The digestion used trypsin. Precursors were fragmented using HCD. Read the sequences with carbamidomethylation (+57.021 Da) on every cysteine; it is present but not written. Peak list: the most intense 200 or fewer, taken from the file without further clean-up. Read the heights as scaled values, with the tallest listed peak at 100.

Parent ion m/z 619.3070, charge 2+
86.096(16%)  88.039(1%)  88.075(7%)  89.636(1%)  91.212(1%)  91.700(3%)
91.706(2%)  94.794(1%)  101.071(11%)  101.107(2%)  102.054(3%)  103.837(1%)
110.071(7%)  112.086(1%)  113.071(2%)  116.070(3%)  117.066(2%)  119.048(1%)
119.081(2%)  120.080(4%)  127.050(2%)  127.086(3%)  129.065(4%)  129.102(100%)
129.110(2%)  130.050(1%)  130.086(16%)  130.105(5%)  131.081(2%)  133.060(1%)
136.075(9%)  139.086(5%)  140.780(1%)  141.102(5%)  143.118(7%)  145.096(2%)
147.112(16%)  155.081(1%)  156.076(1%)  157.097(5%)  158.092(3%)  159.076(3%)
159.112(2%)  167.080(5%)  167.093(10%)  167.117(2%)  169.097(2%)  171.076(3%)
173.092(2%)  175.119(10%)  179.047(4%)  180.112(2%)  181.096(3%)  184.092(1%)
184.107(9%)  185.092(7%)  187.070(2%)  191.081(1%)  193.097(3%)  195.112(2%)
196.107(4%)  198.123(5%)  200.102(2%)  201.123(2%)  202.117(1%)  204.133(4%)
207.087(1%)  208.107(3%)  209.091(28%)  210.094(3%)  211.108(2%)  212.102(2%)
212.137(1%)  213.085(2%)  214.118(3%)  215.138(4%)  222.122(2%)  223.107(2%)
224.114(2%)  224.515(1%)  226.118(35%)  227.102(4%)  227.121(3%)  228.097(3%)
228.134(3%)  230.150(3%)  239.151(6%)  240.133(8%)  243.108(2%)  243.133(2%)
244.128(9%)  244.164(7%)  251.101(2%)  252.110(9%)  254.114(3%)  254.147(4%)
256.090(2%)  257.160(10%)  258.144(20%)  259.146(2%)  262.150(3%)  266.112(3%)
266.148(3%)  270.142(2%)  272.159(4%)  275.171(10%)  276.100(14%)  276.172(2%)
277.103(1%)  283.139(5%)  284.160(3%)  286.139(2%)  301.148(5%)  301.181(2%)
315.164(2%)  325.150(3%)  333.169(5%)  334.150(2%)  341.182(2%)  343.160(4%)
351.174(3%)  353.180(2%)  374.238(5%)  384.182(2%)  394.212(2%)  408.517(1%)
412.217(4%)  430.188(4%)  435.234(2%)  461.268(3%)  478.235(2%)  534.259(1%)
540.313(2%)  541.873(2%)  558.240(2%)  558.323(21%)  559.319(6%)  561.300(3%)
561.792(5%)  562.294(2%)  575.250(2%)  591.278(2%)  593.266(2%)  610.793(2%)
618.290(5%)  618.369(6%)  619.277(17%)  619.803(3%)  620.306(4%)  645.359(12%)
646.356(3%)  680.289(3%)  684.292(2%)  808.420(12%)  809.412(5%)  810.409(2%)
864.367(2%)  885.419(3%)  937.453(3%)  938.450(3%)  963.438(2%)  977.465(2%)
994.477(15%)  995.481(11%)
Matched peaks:
147.11,y1
275.17,y2
374.24,y3
461.27,y4
558.32,y5
645.36,y6
808.42,y7
937.45,y8
994.48,y9
561.79,y10++
244.13,b2
301.15,b3
430.19,b4
593.27,b5
680.29,b6
864.37,b8
963.44,b9
129.10,y1-H2O
130.09,y1-NH3
257.16,y2-H2O
258.14,y2-NH3
540.31,y5-H2O
977.47,y9-NH3
226.12,b2-H2O
227.10,b2-NH3
283.14,b3-H2O
575.25,b5-H2O
88.04,a1
610.79,parent-NH3++
266.15,internal PSV-H2O
284.16,internal PSV
315.16,internal KGE
412.22,internal PSVQ
101.07,imm Q
101.11,imm K
102.05,imm E
136.08,imm Y
227.12,b2-H2O isotope
259.15,y2-NH3 isotope
276.17,y2 isotope
562.29,y10++ isotope
938.45,y8 isotope
995.48,y9 isotope
Proposed peptides: {"DKGEYSPSVQK": 0.99}
Elemental formula: C53H84N14O20
Intensity explained: 47%
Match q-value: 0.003
Measured neutral mass: 1236.599 Da
Peptide ends: one end was not made by the enzyme
Residues whose order the peaks leave open: none